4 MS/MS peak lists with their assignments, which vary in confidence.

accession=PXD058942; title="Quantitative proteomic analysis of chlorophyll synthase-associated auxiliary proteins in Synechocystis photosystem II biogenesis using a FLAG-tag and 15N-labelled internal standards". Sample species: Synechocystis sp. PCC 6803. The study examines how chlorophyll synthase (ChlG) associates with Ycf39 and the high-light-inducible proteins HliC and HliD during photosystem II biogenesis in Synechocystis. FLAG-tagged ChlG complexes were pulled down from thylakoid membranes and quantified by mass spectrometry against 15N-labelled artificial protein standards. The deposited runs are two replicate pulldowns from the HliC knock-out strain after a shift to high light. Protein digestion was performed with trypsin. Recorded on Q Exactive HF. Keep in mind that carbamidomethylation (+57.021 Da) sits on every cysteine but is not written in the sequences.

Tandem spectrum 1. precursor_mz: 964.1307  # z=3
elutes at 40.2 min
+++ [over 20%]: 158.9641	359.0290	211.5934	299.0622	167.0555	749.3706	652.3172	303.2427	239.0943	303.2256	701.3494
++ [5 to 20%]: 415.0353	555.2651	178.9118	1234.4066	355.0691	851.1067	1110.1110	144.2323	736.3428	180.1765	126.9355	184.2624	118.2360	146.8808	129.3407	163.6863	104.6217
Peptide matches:
* SVLM[Oxidation]DNPPPPEQAPPPPPPPQNQDEGK with an M+1 precursor (0.60)
* something else (0.40)
Identified fragments:
- y10 2+, 555.2651
- y12 2+, 652.3172
- y14 2+, 749.3706

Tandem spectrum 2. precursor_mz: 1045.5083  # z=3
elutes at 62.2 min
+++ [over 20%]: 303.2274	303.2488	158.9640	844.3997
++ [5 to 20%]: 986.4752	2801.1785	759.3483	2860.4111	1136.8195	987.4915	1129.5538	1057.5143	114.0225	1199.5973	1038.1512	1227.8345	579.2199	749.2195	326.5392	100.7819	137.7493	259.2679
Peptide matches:
* QIEEAFGVSAAAPVGGM[Oxidation]VMAAAAAAPAEAAEEK with an M+3 precursor (0.35)
* QIEEAFGVSAAAPVGGMVM[Oxidation]AAAAAAPAEAAEEK with an M+3 precursor (0.25)
* something else (0.40)
Identified fragments (best match):
- y8, 844.3997
- y10, 986.4752
- y11, 1057.5143
- y25 2+, 1129.5538
- y13, 1199.5973

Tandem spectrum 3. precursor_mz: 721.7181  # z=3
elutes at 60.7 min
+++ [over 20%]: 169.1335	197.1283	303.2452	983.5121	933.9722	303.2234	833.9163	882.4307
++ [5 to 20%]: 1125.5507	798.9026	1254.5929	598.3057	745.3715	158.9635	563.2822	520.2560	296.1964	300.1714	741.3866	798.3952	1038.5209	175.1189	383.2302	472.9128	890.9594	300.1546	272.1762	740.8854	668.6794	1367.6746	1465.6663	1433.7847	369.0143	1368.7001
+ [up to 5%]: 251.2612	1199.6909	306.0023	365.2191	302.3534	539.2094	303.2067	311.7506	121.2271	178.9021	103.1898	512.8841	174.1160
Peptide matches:
* PVVSLADLLESGVHFGHQTR with an M+1 precursor (0.99)
Identified fragments:
- a2, 169.1335
- y1, 175.1189
- b2, 197.1283
- b3, 296.1964
- int(LAD), 300.1546
- b4-H2O, 365.2191
- b4, 383.2302
- y10 2+, 563.2822
- y5, 598.3057
- y13 2+, 740.8854
- y13 2+ M+1, 741.3866
- y6, 745.3715
- y14 2+, 798.3952
- y14 2+ M+1, 798.9026
- y15 2+, 833.9163
- y7, 882.4307
- y17 2+, 933.9722
- y18 2+, 983.5121
- y9, 1038.5209
- y10, 1125.5507
- y11, 1254.5929
- y12, 1367.6746

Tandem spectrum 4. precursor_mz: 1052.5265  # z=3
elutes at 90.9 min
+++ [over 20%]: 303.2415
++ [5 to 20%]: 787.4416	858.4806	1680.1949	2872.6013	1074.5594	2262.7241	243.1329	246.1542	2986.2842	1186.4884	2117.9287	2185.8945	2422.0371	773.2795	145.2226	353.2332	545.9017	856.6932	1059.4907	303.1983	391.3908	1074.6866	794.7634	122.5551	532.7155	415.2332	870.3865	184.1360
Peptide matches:
* LELAQFAELEAFSQFASDLDAATQAQLAR with an M+1 precursor (0.60)
* something else (0.40)
Identified fragments:
- b2, 243.1329
- y2, 246.1542
- y7, 787.4416
- y8, 858.4806